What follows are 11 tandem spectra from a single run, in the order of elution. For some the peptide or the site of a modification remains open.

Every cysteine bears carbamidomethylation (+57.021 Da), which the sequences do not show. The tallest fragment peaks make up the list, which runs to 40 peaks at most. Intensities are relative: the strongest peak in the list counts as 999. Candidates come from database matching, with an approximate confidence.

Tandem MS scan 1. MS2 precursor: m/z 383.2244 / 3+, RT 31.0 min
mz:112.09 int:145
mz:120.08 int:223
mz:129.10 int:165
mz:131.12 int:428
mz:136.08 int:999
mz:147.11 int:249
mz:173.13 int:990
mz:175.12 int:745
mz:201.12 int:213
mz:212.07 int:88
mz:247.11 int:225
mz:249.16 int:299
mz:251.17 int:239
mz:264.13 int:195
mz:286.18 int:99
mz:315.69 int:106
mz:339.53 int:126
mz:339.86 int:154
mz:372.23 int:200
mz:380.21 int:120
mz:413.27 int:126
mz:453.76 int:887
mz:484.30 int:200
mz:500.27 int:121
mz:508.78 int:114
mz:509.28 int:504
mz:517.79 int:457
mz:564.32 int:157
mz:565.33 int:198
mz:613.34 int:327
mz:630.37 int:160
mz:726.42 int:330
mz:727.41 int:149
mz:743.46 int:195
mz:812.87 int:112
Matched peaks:
| m/z | ion |
|---|---|
| 112.09 | R-NH3 immonium |
| 136.08 | Y immonium |
| 175.12 | y1+ |
| 251.17 | y4++ |
| 315.69 | y5++ |
| 372.23 | y6++ |
| 413.27 | y3-NH3+ |
| 453.76 | y7++ |
| 484.30 | y4-NH3+ |
| 508.78 | y8-H2O++ |
| 509.28 | y8-NH3++ |
| 517.79 | y8++ |
| 613.34 | y5-NH3+ |
| 630.37 | y5+ |
| 726.42 | y6-NH3+ |
| 743.46 | y6+ |
Peptide: IQYLEAVRR (0.99)
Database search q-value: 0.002

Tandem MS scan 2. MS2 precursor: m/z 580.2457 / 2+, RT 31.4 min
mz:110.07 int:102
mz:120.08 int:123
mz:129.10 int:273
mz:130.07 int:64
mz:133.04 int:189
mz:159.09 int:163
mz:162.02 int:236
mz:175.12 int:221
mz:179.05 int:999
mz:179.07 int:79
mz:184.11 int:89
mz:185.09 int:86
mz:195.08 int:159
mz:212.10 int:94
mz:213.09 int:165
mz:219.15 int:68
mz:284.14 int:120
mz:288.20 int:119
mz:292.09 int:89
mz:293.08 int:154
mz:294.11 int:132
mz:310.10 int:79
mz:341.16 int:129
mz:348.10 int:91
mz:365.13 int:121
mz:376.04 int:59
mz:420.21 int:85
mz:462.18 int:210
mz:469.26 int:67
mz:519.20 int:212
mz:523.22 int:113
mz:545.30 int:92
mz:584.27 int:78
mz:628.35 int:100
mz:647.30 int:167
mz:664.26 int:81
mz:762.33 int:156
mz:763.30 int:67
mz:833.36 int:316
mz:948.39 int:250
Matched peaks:
| m/z | ion |
|---|---|
| 133.04 | C(cam) immonium |
| 159.09 | W immonium |
| 179.05 | y1+ |
| 184.11 | a2+ |
| 185.09 | int(PD-CO) |
| 195.08 | b2-NH3+ |
| 212.10 | b2+ |
| 213.09 | int(PD) |
| 284.14 | int(PW) |
| 310.10 | b3-NH3+ |
| 341.16 | int(GPW) |
| 365.13 | y2+ |
| 462.18 | y3+ |
| 469.26 | int(KGPW) |
| 519.20 | y4+ |
| 523.22 | y9++ |
| 647.30 | y5+ |
| 762.33 | y6+ |
| 833.36 | y7+ |
| 948.39 | y8+ |
Peptide: NPDADKGPWC (0.99)
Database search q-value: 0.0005

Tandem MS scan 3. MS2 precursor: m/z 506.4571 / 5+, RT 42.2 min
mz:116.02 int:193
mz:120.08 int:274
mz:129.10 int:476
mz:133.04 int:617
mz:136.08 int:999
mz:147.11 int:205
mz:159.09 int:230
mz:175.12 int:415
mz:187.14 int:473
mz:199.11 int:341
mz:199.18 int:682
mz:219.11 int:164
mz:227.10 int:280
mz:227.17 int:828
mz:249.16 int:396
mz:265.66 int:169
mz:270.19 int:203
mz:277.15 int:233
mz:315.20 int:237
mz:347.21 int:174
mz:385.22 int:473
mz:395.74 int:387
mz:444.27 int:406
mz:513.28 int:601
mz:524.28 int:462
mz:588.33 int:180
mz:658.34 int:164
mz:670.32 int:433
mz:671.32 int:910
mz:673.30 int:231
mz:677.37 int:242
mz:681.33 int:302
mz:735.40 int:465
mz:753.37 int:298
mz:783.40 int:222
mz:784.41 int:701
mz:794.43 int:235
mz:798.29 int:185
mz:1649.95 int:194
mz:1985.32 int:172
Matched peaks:
| m/z | ion |
|---|---|
| 133.04 | C(cam) immonium |
| 175.12 | y1+ |
| 270.19 | b2+ |
| 347.21 | y6++ |
| 385.22 | b3+ |
| 395.74 | y7++ |
| 444.27 | y8++ |
| 513.28 | b4+ |
| 524.28 | y9++ |
| 658.34 | y11-NH3++ |
| 673.30 | b5+ |
| 753.37 | int(PLQ(deam)RCP) |
Peptide: RLDQCPESPLQ(deam)RCPPPAPRPR (0.85)

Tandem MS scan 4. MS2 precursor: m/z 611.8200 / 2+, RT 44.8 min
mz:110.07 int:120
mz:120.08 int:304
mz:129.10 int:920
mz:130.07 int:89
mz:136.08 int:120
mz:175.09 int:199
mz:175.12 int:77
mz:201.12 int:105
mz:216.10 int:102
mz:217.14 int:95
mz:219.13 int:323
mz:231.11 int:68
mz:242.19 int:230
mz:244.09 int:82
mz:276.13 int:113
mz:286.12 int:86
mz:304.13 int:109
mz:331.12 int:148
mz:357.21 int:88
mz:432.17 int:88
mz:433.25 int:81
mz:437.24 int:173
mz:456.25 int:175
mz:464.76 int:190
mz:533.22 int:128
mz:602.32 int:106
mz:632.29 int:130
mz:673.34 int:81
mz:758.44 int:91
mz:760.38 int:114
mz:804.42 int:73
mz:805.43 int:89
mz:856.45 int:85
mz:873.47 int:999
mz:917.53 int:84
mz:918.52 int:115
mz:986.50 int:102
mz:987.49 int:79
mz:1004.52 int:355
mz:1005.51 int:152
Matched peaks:
| m/z | ion |
|---|---|
| 201.12 | y2-H2O+ |
| 219.13 | y2+ |
| 242.19 | b2+ |
| 331.12 | int(SQD) |
| 432.17 | int(TSQD) |
| 437.24 | b8++ |
| 758.44 | b7+ |
| 856.45 | b8-NH3+ |
| 873.47 | b8+ |
| 986.50 | b9-H2O+ |
| 987.49 | b9-NH3+ |
| 1004.52 | b9+ |
Peptide: IKVTTSQDMLS (0.75)

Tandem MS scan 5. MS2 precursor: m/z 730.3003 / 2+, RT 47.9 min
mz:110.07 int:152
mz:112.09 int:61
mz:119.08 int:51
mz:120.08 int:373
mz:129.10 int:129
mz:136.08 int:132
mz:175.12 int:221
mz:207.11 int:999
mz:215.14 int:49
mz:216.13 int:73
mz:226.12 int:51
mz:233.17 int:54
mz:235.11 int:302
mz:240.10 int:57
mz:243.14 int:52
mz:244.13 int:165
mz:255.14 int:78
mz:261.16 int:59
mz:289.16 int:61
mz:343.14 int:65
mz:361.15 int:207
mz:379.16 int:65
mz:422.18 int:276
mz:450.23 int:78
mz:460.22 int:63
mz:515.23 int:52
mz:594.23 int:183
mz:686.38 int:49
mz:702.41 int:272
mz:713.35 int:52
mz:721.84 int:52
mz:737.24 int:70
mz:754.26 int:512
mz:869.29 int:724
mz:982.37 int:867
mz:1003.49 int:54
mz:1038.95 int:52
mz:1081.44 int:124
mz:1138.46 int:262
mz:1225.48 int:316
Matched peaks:
| m/z | ion |
|---|---|
| 112.09 | R-NH3 immonium |
| 120.08 | F immonium |
| 175.12 | y1+ |
| 207.11 | a2+ |
| 226.12 | int(SGV-H2O) |
| 235.11 | b2+ |
| 244.13 | int(SGV) |
| 361.15 | b4-H2O+ |
| 379.16 | b4+ |
| 422.18 | y3+ |
| 460.22 | b5-H2O+ |
| 594.23 | y5+ |
| 754.26 | y6+ |
| 869.29 | y7+ |
| 982.37 | y8+ |
| 1081.44 | y9+ |
| 1138.46 | y10+ |
| 1225.48 | y11+ |
Peptide: SFSGVLDCGN(deam)CSR (0.98)
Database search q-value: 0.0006

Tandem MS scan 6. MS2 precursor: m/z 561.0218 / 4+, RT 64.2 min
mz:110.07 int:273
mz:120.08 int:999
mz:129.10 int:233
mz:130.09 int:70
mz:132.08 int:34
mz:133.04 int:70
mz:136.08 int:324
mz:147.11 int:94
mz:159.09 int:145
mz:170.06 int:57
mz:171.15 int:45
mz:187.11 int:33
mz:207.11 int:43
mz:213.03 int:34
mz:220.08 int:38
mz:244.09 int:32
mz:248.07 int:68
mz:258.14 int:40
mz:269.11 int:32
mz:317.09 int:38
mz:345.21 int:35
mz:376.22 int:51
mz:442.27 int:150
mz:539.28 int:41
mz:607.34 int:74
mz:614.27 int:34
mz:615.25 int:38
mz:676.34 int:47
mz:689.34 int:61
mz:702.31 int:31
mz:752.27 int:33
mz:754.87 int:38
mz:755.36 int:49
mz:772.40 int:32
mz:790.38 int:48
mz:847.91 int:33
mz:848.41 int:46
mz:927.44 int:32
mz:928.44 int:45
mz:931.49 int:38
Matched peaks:
| m/z | ion |
|---|---|
| 120.08 | F immonium |
| 129.10 | y1-H2O+ |
| 130.09 | y1-NH3+ |
| 133.04 | C(cam) immonium |
| 136.08 | Y immonium |
| 147.11 | y1+ |
| 207.11 | a2+ |
| 345.21 | y3+ |
| 442.27 | y4+ |
| 607.34 | y11++ |
| 752.27 | b6+ |
| 931.49 | y8+ |
Peptide: FSQNCDIYPGKDFVQPPTK (0.90)
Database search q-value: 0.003

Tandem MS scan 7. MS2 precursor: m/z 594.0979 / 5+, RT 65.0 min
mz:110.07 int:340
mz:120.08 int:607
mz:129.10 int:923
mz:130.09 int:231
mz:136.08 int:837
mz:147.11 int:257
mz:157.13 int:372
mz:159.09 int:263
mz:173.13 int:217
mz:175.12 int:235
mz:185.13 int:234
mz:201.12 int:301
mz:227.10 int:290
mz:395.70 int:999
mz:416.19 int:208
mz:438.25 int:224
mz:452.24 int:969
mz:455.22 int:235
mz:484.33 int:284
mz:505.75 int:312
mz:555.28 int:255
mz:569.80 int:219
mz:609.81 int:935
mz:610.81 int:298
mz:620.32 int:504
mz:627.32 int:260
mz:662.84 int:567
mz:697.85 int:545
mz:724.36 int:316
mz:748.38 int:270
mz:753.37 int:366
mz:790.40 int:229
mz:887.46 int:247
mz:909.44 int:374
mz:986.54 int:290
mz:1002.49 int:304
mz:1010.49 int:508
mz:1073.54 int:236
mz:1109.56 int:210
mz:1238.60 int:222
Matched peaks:
| m/z | ion |
|---|---|
| 110.07 | H immonium |
| 129.10 | y1-H2O+ |
| 130.09 | y1-NH3+ |
| 136.08 | Y immonium |
| 147.11 | y1+ |
| 173.13 | int(LS-CO) |
| 201.12 | int(LS) |
| 227.10 | int(PE) |
| 395.70 | b7++ |
| 452.24 | b8++ |
| 455.22 | y7++ |
| 505.75 | y8++ |
| 555.28 | y9++ |
| 609.81 | b11++ |
| 610.81 | y10-H2O++ |
| 697.85 | y12++ |
| 724.36 | y5+ |
| 748.38 | b21+++ |
| 753.37 | y13-NH3++ |
| 790.40 | b7+ |
| 909.44 | y7+ |
| 1010.49 | y8+ |
| 1109.56 | y9+ |
| 1238.60 | y10+ |
Peptide: HRQGPVN(deam)LLSDPEQGVEVTGQYEREK (0.70); alternatively HRQ(deam)GPVNLLSDPEQGVEVTGQYEREK (0.20)
These differ only in where the modification sits.

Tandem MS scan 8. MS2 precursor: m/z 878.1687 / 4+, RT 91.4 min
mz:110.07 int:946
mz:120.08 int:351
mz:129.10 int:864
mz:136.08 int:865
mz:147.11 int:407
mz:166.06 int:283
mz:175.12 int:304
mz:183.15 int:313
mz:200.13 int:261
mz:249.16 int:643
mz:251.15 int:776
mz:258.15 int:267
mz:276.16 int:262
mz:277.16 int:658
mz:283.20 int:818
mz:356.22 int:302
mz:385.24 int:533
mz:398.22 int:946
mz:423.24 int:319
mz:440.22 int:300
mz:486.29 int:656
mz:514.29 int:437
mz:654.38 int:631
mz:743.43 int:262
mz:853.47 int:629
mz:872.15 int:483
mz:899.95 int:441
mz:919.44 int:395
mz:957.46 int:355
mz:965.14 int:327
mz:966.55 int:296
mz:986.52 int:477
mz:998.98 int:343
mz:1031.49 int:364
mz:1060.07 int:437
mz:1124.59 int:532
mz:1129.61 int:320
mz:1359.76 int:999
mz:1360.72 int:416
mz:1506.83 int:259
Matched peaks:
| m/z | ion |
|---|---|
| 110.07 | H immonium |
| 120.08 | F immonium |
| 136.08 | Y immonium |
| 175.12 | y1+ |
| 249.16 | a2+ |
| 277.16 | b2+ |
| 423.24 | y7++ |
| 440.22 | b3+ |
| 899.95 | y15++ |
| 957.46 | y16++ |
Peptide: IYYIHTADDEVKM(ox)DSFEFQVTDGRNPVFR at M+1 (0.60)

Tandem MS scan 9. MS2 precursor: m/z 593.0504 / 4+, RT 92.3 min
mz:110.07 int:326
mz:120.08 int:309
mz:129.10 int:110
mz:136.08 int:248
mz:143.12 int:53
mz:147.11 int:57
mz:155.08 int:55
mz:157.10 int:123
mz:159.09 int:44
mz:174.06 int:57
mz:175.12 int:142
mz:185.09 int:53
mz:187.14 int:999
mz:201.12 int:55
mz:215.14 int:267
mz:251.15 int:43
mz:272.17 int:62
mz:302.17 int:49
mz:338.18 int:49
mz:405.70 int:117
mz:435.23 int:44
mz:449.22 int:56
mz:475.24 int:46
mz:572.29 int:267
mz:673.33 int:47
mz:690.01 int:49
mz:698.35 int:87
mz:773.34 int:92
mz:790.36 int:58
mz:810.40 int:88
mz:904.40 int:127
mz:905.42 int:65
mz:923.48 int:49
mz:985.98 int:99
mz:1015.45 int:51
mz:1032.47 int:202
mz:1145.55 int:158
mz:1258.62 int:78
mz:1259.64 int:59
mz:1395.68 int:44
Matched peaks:
| m/z | ion |
|---|---|
| 110.07 | H immonium |
| 136.08 | Y immonium |
| 155.08 | int(PG) |
| 157.10 | int(SP-CO) |
| 159.09 | W immonium |
| 175.12 | y1+ |
| 185.09 | int(SP) |
| 187.14 | a2+ |
| 201.12 | int(LS) |
| 215.14 | b2+ |
| 251.15 | int(HL) |
| 302.17 | b3+ |
| 338.18 | y2+ |
| 475.24 | y3+ |
| 572.29 | y4+ |
| 673.33 | int(PGNQLY) |
| 690.01 | y16+++ |
| 698.35 | b7+ |
| 773.34 | y5-NH3+ |
| 790.36 | y5+ |
| 904.40 | y6+ |
| 985.98 | y15++ |
| 1015.45 | y7-NH3+ |
| 1032.47 | y7+ |
| 1145.55 | y8+ |
| 1258.62 | y9+ |
| 1395.68 | y10+ |
Peptide: TLSPGNQLYHLIQNW(diox)PHYR (0.90)
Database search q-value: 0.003

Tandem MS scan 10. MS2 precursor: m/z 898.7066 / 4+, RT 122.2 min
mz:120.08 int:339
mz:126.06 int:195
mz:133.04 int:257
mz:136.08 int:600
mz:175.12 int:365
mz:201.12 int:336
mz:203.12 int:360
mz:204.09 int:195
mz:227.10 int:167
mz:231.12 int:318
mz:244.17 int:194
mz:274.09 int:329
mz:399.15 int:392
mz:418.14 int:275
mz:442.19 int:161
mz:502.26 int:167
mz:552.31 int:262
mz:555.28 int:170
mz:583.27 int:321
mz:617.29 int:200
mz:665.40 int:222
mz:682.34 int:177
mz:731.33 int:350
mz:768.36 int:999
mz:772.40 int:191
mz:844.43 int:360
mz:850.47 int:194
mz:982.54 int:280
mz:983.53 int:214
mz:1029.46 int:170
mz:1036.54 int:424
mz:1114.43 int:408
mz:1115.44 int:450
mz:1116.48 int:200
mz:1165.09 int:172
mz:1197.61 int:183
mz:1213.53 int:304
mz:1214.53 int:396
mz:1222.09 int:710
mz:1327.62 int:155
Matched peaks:
| m/z | ion |
|---|---|
| 120.08 | F immonium |
| 136.08 | Y immonium |
| 175.12 | y1+ |
| 201.12 | a2+ |
| 552.31 | y4+ |
| 555.28 | int(PLEGAS) |
| 665.40 | y5+ |
| 850.47 | y7+ |
| 1036.54 | y9+ |
| 1197.61 | b11+ |
| 1222.09 | b23++ |
Peptide: N(deam)LSIAESRPLDSRFPLEGASDADIGENALLTYR (0.45)

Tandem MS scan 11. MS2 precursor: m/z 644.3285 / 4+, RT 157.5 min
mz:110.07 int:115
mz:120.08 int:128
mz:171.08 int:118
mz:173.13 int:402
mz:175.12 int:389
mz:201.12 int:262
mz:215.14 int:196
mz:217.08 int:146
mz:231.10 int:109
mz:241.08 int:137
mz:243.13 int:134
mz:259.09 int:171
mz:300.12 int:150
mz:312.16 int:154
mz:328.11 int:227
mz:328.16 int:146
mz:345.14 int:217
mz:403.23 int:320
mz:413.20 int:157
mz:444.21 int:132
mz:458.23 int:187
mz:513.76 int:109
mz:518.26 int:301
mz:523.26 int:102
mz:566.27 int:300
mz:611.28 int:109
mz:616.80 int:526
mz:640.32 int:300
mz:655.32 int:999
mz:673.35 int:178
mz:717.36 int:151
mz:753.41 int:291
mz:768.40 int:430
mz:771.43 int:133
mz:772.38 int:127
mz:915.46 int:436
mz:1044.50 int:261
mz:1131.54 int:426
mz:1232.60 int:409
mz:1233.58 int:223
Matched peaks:
| m/z | ion |
|---|---|
| 110.07 | H immonium |
| 120.08 | F immonium |
| 173.13 | a2+ |
| 175.12 | y1+ |
| 201.12 | b2+ |
| 215.14 | int(LT) |
| 217.08 | int(ES) |
| 231.10 | int(TQ(deam)) |
| 241.08 | int(EE-H2O) |
| 243.13 | int(IE) |
| 259.09 | int(EE) |
| 312.16 | b3-H2O+ |
| 328.16 | y5++ |
| 345.14 | int(TQ(deam)N) |
| 403.23 | y3+ |
| 444.21 | b4+ |
| 458.23 | y7++ |
| 513.76 | y8-H2O++ |
| 518.26 | y4+ |
| 566.27 | y9++ |
| 616.80 | y10++ |
| 640.32 | b6-H2O+ |
| 655.32 | y5+ |
| 673.35 | y11++ |
| 753.41 | b7-H2O+ |
| 768.40 | y6+ |
| 771.43 | b7+ |
| 772.38 | y13-H2O++ |
| 915.46 | y7+ |
| 1044.50 | y8+ |
| 1131.54 | y9+ |
| 1232.60 | y10+ |
Peptide: VTQ(deam)NLTLIEESLTSEFIHDIDR (0.55); alternatively VTQN(deam)LTLIEESLTSEFIHDIDR (0.45)
These differ only in where the modification sits.

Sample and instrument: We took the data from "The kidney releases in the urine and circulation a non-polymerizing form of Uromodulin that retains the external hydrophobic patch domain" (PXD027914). The sample was taken from Homo sapiens. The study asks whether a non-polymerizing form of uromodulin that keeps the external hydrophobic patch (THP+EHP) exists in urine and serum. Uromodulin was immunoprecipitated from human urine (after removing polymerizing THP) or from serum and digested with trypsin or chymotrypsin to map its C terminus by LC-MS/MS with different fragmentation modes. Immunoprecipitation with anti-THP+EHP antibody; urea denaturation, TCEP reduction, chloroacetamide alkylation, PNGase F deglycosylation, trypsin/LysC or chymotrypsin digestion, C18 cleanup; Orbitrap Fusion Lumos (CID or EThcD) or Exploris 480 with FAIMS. Conditions of this sample: material: urine; method: Orbitrap Exploris 480, FAIMS 3 compensation voltages, 180 min gradient. The peptides come from proteins digested with trypsin. Fragmentation was carried out by HCD.